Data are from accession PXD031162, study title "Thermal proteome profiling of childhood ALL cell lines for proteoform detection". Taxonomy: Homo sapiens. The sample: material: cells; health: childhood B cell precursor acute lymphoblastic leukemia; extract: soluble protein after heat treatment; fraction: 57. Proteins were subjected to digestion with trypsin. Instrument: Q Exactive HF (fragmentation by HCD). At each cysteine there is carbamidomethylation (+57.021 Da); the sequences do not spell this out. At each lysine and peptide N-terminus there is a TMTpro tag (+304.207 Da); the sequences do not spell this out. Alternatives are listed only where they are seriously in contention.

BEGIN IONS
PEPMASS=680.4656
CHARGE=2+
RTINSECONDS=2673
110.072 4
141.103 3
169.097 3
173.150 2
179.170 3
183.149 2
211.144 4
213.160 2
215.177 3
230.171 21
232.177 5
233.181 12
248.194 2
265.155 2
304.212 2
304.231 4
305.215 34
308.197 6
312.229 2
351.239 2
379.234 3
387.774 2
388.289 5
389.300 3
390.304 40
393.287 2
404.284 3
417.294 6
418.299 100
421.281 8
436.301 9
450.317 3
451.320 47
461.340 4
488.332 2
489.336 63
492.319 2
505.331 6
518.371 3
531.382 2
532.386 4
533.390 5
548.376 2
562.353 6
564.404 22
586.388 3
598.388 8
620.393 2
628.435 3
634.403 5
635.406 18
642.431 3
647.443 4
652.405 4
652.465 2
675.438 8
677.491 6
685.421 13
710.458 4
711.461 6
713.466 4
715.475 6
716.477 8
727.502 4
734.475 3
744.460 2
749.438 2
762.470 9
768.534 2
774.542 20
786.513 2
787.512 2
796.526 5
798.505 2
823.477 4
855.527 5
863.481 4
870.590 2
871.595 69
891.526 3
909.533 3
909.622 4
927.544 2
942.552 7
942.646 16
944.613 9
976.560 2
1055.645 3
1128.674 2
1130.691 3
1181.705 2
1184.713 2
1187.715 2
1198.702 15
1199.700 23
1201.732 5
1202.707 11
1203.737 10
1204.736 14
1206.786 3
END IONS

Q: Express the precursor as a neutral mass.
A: With 1.00728 as the proton mass, (m/z − 1.00728) × 2 = 1358.917 Da.

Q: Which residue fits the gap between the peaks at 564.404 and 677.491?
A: Between the peaks lies a gap of 113.087, matching leucine or isoleucine (L/I), for which the residue mass is 113.084.

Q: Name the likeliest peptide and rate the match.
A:
* IAPPIIK: 85%
* IAPPLIK: 15%

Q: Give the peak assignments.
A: 418.30 -> b1, 871.60 -> y5, 489.34 -> b2, 451.32 -> y1, 390.30 -> a1, 305.22 -> intact tag, 564.40 -> y2, 774.54 -> y4, 436.30 -> y5^2+, 421.28 -> int PPII, 308.20 -> int PPI, 677.49 -> y3, 796.53 -> b5, 461.34 -> a2, 211.14 -> int PI, 169.10 -> int AP, 586.39 -> b3, 379.23 -> int APPI, 141.10 -> int AP-CO, 183.15 -> int PI-CO, 768.53 -> a5, 387.77 -> y4^2+